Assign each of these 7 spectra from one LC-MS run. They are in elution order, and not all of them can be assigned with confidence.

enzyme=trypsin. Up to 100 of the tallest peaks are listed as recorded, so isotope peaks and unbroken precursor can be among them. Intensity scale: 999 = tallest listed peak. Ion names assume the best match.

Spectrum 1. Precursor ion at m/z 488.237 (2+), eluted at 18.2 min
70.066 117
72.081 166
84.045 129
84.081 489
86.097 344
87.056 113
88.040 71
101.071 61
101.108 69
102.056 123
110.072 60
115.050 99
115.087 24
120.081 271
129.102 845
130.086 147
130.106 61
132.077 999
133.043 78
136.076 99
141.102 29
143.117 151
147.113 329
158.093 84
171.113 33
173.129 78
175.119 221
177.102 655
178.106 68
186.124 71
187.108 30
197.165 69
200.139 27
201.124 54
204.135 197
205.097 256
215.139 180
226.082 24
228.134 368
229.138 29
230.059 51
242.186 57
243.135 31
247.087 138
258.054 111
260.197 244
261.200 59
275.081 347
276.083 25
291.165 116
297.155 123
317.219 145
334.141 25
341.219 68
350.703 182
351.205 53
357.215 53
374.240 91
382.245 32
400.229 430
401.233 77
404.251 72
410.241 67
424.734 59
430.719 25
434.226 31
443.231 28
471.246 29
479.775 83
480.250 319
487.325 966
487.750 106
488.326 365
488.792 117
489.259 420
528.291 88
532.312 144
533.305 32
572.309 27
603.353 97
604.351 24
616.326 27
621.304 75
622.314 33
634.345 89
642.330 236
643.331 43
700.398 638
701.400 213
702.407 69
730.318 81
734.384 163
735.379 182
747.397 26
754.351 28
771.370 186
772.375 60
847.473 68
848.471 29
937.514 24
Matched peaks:
* 147.11 = y1
* 204.14 = y2
* 291.17 = y3
* 404.25 = y4
* 532.31 = y6
* 700.40 = y8
* 350.70 = y8++
* 430.72 = y9++
* 275.08 = b2
* 129.10 = y1-H2O
* 130.09 = y1-NH3
* 186.12 = y2-H2O
* 187.11 = y2-NH3
* 258.05 = b2-NH3
* 87.06 = a1
* 247.09 = a2
* 297.16 = int PAGA
* 410.24 = int PAGAI
* 70.07 = immonium P
* 84.08 = immonium K-NH3
* 86.10 = immonium L/I
* 101.11 = immonium K
* 133.04 = immonium C(cam)
* 130.11 = y1-H2O isotope
* 276.08 = b2 isotope
* 351.21 = y8++ isotope
* 701.40 = y8 isotope
* 702.41 = y8 2nd isotope
Plausible peptides:
- NC[+57.0215]PAGAISGK as its M+1 isotope, probability 90%
Theoretical neutral mass: 973.4651 Da; Explained intensity: 34%; Cleavages seen: 7 of 9; Precursor neutral mass: 974.459 Da (M+1 peak); Stretches of unproven order: P3-A4, G5-A6

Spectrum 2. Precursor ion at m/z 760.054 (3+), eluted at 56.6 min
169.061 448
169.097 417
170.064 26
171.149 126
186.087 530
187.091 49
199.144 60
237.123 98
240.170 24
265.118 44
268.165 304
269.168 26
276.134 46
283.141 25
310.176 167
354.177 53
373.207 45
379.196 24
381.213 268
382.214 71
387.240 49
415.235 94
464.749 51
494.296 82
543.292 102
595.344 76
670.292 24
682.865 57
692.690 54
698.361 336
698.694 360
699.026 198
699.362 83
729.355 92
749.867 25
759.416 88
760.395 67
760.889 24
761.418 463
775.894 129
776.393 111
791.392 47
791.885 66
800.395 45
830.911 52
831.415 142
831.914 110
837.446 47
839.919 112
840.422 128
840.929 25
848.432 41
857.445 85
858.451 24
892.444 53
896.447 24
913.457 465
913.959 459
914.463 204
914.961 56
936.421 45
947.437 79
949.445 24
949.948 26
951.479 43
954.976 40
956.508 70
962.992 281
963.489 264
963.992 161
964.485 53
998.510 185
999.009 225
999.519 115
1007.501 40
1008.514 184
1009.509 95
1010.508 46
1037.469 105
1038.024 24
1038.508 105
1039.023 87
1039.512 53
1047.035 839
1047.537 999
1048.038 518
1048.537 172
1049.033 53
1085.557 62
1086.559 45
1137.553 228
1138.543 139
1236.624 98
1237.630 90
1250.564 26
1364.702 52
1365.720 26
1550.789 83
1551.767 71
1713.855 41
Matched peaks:
* 354.18 = y6++
* 936.42 = y8
* 1037.47 = y9
* 1250.56 = y11
* 265.12 = b2
* 857.45 = b7
* 464.75 = b8++
* 998.51 = y18-NH3++
* 840.42 = b7-NH3
* 237.12 = a2
* 858.45 = b7 isotope
* 999.01 = y18-NH3++ isotope
* 999.52 = y18-NH3++ 2nd isotope
Plausible peptides:
- TYLKDVHAVNVTDNQSSVMR as its M+1 isotope, probability 85%
Theoretical neutral mass: 2276.1219 Da; Explained intensity: 9%; Cleavages seen: 7 of 19; Precursor neutral mass: 2277.140 Da (M+1 peak); Stretches of unproven order: T1-Y2, L3-H7, N10-V11, D13-N14, Q15-R20

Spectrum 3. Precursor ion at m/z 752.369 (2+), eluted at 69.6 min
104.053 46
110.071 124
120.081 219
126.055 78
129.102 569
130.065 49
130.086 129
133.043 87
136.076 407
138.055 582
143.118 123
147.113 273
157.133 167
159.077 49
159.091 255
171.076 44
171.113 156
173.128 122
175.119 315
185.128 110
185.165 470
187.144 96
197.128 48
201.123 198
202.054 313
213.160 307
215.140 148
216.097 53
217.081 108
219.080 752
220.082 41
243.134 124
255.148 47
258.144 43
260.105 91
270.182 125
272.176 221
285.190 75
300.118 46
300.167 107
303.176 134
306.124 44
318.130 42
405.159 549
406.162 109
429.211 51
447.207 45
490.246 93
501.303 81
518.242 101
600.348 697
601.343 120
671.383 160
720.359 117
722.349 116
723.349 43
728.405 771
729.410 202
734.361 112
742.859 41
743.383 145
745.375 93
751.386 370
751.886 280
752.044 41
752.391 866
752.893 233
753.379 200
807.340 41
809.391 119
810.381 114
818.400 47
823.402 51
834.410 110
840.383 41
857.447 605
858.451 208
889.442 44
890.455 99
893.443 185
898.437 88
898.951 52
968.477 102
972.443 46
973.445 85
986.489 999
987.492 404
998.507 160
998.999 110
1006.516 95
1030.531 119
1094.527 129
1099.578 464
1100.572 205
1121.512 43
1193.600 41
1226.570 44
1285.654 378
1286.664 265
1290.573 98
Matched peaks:
* 147.11 = y1
* 722.35 = y6
* 809.39 = y7
* 972.44 = y8
* 213.16 = b2
* 129.10 = y1-H2O
* 130.09 = y1-NH3
* 185.17 = a2
* 742.86 = precursor-NH3++
* 104.05 = immonium M
* 136.08 = immonium Y
* 723.35 = y6 isotope
* 973.45 = y8 isotope
Plausible peptides:
- LVTDTYSPVM[+15.9949]MTK as its M+2 isotope, probability 25%
- LVTDTYSPVMM[+15.9949]TK as its M+2 isotope, probability 15%
Precursor neutral mass: 1502.723 Da (M+2 peak)

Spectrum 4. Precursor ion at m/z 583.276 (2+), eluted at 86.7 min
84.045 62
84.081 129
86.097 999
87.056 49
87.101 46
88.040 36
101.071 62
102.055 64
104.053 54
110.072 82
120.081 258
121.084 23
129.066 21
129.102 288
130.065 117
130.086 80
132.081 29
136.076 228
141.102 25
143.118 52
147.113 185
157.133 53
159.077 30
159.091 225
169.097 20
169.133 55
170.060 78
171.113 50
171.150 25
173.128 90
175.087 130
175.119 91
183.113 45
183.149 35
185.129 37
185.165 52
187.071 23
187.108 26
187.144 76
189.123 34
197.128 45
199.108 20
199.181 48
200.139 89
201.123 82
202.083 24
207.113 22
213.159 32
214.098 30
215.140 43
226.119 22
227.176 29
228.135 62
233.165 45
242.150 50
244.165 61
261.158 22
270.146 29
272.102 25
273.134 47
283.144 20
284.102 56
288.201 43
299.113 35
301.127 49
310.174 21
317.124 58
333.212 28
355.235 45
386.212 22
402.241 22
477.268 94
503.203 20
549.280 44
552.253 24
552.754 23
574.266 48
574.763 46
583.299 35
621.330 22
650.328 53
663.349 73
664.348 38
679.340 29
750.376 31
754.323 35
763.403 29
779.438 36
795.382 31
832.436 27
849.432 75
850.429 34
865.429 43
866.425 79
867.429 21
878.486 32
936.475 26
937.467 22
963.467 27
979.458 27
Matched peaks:
* 147.11 = y1
* 333.21 = y3
* 477.27 = y5
* 663.35 = y6
* 865.43 = y7
* 979.46 = y8
* 301.13 = b2
* 503.20 = b3
* 129.10 = y1-H2O
* 130.09 = y1-NH3
* 402.24 = y4-H2O
* 284.10 = b2-NH3
* 273.13 = a2
* 574.27 = precursor-H2O++
* 84.08 = immonium K-NH3
* 87.06 = immonium N
* 159.09 = immonium W
* 574.76 = precursor-H2O++ isotope
* 664.35 = y6 isotope
Plausible peptides:
- WNW[+15.9949]WGSSVK, probability 55%
- W[+15.9949]NWWGSSVK, probability 15%
Precursor neutral mass: 1164.537 Da

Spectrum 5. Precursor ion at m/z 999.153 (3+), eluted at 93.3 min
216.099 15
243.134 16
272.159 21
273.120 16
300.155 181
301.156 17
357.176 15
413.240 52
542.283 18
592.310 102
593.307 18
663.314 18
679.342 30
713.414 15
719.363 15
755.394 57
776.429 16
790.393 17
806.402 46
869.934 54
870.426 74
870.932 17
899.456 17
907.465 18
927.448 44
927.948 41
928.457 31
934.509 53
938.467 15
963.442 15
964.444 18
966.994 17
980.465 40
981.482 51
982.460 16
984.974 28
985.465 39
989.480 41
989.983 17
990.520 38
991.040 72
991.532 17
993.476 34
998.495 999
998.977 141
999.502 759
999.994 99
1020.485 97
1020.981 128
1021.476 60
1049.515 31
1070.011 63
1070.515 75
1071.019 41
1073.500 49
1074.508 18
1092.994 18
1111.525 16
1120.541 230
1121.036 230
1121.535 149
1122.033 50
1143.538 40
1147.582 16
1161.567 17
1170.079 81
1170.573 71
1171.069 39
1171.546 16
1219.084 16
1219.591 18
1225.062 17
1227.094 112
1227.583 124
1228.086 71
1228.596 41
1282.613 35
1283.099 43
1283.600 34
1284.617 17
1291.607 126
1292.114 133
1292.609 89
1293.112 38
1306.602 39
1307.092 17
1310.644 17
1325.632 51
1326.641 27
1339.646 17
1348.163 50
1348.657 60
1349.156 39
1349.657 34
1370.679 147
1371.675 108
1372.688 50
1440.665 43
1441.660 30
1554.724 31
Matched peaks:
* 719.36 = y6
* 806.40 = y7
* 934.51 = y8
* 1049.52 = y9
* 1325.63 = y11
* 663.31 = y11++
* 1440.67 = y12
* 869.93 = y15++
* 927.45 = y16++
* 984.97 = y17++
* 1020.49 = y18++
* 1070.01 = y19++
* 1120.54 = y20++
* 1170.08 = y21++
* 1227.09 = y22++
* 1291.61 = y23++
* 1348.16 = y24++
* 300.16 = b3
* 413.24 = b4
* 542.28 = b5
* 755.39 = b7
* 1111.53 = y20-H2O++
* 1161.57 = y21-NH3++
* 1282.61 = y23-H2O++
* 1283.10 = y23-NH3++
* 1339.65 = y24-NH3++
* 272.16 = a3
* 216.10 = int NT
* 243.13 = int LE
* 357.18 = int LEN
* 301.16 = b3 isotope
* 927.95 = y16++ isotope
* 928.46 = y16++ 2nd isotope
* 1020.98 = y18++ isotope
* 1021.48 = y18++ 2nd isotope
* 1070.52 = y19++ isotope
* 1071.02 = y19++ 2nd isotope
* 1121.04 = y20++ isotope
* 1121.54 = y20++ 2nd isotope
* 1122.03 = y20++ 3rd isotope
* 1170.57 = y21++ isotope
* 1171.07 = y21++ 2nd isotope
* 1283.60 = y23-NH3++ isotope
* 1292.11 = y23++ isotope
* 1292.61 = y23++ 2nd isotope
* 1293.11 = y23++ 3rd isotope
* 1326.64 = y11 isotope
* 1348.66 = y24++ isotope
* 1349.16 = y24++ 2nd isotope
* 1349.66 = y24++ 3rd isotope
* 1441.66 = y12 isotope
Plausible peptides:
- DALLENVTVADDGKIDFEDKSVTENTR as its M+1 isotope, probability 99%
Theoretical neutral mass: 2993.4466 Da; Explained intensity: 46%; Cleavages seen: 16 of 26; Precursor neutral mass: 2994.437 Da (M+1 peak); Stretches of unproven order: D1-L3, G13-I15, F17-E18, V22-R27

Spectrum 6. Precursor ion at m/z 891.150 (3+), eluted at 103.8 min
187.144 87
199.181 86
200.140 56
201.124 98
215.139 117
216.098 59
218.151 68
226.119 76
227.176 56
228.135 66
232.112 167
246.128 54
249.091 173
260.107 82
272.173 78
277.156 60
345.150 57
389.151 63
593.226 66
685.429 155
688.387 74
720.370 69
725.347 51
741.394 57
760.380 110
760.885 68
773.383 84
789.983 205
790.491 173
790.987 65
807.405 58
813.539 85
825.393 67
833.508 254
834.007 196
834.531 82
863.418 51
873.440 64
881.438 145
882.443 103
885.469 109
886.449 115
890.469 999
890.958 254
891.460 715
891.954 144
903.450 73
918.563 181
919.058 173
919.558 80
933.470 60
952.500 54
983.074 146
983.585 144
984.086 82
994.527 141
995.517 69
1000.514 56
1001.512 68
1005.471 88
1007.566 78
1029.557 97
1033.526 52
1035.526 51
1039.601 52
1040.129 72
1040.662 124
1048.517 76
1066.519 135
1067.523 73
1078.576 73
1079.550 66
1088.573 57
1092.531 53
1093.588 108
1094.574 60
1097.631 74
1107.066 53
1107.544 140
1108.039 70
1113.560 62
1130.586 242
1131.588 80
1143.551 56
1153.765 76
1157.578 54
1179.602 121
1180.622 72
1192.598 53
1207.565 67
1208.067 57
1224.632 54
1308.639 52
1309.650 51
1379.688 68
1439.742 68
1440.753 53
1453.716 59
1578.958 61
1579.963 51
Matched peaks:
* 685.43 = y7
* 1040.66 = y10
* 1578.96 = y15
* 789.98 = y15++
* 833.51 = y16++
* 918.56 = y18++
* 983.07 = y19++
* 1039.60 = y20++
* 249.09 = b2
* 593.23 = b5
* 1005.47 = b9
* 1453.72 = b14-CH4SO
* 1033.53 = b19-NH3++
* 790.49 = y15++ isotope
* 790.99 = y15++ 2nd isotope
* 834.01 = y16++ isotope
* 919.06 = y18++ isotope
* 919.56 = y18++ 2nd isotope
* 1579.96 = y15 isotope
Plausible peptides:
- M[+15.9949]TTQDLEGISPQSLINIKPVTAAVK as its M+1 isotope, probability 85%
Theoretical neutral mass: 2669.4310 Da; Explained intensity: 22%; Cleavages seen: 8 of 24; Precursor neutral mass: 2670.428 Da (M+1 peak); Stretches of unproven order: M1-T2, T3-D5, G8-I9, P11-I15, N16-K18, P19-K25

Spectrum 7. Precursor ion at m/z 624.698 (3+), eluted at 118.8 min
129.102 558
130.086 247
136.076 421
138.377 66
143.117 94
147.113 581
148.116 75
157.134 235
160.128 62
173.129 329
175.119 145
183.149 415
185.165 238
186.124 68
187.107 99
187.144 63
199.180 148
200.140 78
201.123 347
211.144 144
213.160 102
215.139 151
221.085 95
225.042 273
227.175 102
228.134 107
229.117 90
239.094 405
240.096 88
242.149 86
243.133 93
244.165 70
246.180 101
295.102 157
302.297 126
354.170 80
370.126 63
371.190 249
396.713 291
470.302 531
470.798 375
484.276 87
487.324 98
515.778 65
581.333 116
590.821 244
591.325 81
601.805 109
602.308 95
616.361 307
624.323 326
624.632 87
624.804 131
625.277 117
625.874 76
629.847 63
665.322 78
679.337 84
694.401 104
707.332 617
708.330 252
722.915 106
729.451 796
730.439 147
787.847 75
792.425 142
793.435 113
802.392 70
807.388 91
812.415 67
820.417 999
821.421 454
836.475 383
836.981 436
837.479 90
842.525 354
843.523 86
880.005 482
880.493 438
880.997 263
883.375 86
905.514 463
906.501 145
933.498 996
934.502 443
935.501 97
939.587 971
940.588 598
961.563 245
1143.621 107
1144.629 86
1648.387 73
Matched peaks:
* 147.11 = y1
* 246.18 = y2
* 487.32 = y4
* 244.17 = y4++
* 616.36 = y5
* 729.45 = y6
* 842.53 = y7
* 939.59 = y8
* 470.30 = y8++
* 722.92 = y12++
* 836.48 = y14++
* 880.01 = y15++
* 201.12 = b2
* 707.33 = b6
* 820.42 = b7
* 933.50 = b8
* 1143.62 = b10
* 129.10 = y1-H2O
* 130.09 = y1-NH3
* 802.39 = b7-H2O
* 173.13 = a2
* 679.34 = a6
* 792.43 = a7
* 183.15 = int LP-CO
* 185.17 = int IV-CO
* 199.18 = int IL-CO
* 200.14 = int NI-CO
* 211.14 = int LP
* 213.16 = int IV
* 215.14 = int LE-CO
* 227.18 = int IL
* 228.13 = int NI
* 242.15 = int IQ
* 243.13 = int LE
* 371.19 = int LEQ
* 484.28 = int LLEQ
* 581.33 = int PLLEQ
* 148.12 = y1 isotope
* 708.33 = b6 isotope
* 793.44 = a7 isotope
* 821.42 = b7 isotope
* 836.98 = y14++ isotope
* 837.48 = y14++ 2nd isotope
* 843.52 = y7 isotope
* 934.50 = b8 isotope
* 935.50 = b8 2nd isotope
* 940.59 = y8 isotope
* 1144.63 = b10 isotope
Plausible peptides:
- ISNIQEILPLLEQIVK, carrying a sodium ion in place of a proton (+21.982 Da) at an undetermined site, probability 90%
Precursor neutral mass: 1871.072 Da